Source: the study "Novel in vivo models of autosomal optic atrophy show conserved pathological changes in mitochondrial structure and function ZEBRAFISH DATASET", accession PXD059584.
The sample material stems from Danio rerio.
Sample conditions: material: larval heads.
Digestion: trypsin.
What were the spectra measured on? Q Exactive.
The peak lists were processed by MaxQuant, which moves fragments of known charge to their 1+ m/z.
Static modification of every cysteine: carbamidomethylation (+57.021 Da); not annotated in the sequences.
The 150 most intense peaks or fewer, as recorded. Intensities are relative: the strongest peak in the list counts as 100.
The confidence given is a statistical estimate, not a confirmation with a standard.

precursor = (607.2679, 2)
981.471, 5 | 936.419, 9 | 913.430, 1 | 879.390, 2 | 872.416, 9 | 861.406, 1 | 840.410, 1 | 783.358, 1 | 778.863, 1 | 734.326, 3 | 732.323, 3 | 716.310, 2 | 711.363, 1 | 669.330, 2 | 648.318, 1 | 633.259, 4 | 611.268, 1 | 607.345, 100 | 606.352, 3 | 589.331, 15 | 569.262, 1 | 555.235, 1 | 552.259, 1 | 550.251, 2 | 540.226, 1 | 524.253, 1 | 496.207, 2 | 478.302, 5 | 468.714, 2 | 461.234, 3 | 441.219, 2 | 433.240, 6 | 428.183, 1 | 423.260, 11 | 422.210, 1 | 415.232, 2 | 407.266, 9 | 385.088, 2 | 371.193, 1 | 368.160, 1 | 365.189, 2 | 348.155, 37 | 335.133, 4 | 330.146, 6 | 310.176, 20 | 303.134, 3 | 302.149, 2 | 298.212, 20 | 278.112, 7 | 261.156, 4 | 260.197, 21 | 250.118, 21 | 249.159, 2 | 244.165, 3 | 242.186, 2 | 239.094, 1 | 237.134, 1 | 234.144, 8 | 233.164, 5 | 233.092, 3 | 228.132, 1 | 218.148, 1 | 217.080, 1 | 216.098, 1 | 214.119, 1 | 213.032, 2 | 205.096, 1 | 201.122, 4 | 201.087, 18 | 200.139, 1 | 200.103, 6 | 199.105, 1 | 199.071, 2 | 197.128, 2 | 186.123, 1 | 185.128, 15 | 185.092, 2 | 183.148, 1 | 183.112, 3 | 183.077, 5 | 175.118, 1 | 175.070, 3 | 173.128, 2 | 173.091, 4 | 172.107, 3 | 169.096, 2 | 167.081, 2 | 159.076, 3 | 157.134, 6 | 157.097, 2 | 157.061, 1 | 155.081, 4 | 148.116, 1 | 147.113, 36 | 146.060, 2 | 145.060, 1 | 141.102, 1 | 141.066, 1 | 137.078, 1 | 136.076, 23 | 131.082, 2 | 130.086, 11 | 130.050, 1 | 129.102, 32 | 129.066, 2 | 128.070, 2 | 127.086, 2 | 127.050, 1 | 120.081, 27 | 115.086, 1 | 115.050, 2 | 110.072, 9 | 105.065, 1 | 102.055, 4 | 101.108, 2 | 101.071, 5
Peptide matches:
  NYGFVHM[Oxidation]DSK [near certain, 99%]
Modifications: oxidation on M7
Molecular formula: C53H76N14O17S
Mass error: -1.7 ppm
Backbone bonds with an ion: 8 of 9
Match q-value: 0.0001
Protein: RNA binding motif protein 4.2 (rbm4.2, Q803F7)
Organism: Danio rerio
Precursor neutral mass: 1212.521 Da
Order taken from the database: M7-D8
Ions assigned:
- 147.11: y(1)
- 129.10: y(1)-H2O
- 120.08: imm. F
- 136.08: imm. Y
- 250.12: a(2)
- 130.09: y(1)-NH3
- 872.42: y(8)-CH4SO
- 936.42: y(8)
- 110.07: imm. H
- 234.14: y(2)
- 278.11: b(2)
- 335.13: b(3)
- 633.26: y(5)
- 732.32: y(6)
- 550.25: y(9)++
- 101.11: imm. K
- 468.71: y(8)++
- 879.39: y(7)
- 441.22: int. GFVH
- 496.21: y(4)
- 861.41: y(7)-H2O
- 569.26: y(5)-CH4SO
- 148.12: y(1) iso1
- 368.16: int. YGF
- 137.08: imm. Y iso1